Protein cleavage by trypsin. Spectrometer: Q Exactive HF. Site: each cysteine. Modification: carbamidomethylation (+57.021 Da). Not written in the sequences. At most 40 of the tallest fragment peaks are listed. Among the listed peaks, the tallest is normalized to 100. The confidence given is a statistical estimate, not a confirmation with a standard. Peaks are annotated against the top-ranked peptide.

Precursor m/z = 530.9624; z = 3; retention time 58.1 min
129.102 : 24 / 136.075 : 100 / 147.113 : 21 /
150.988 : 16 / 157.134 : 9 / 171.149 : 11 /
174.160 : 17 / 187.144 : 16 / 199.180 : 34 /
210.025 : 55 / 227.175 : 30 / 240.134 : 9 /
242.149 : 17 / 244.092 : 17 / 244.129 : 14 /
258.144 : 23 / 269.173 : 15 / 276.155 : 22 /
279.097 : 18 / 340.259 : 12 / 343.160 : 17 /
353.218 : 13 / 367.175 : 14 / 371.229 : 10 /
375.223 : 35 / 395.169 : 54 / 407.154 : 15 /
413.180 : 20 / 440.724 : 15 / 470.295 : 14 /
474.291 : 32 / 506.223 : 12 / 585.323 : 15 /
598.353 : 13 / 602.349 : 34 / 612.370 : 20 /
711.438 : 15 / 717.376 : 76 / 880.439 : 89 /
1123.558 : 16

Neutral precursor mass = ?
1589.865 Da, from (m/z − 1.00728) × 3.

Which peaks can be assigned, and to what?
mz,ion
147.113,y1
276.155,y2
375.223,y3
474.291,y4
602.349,y5
717.376,y6
880.439,y7
440.724,y7++
1123.558,y10
227.175,b2
340.259,b3
612.370,b6
711.438,b7
129.102,y1-H2O
258.144,y2-H2O
585.323,y5-NH3
199.180,a2
242.149,int IQ
244.092,int DQ
244.129,int SGV
279.097,int YD
343.160,int DQV
407.154,int YDQ
506.223,int VYDQ
136.075,imm. Y

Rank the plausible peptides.
#1 LLIQSGVYDQVVEK - 99%

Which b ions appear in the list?
b2, b3, b6 and b7.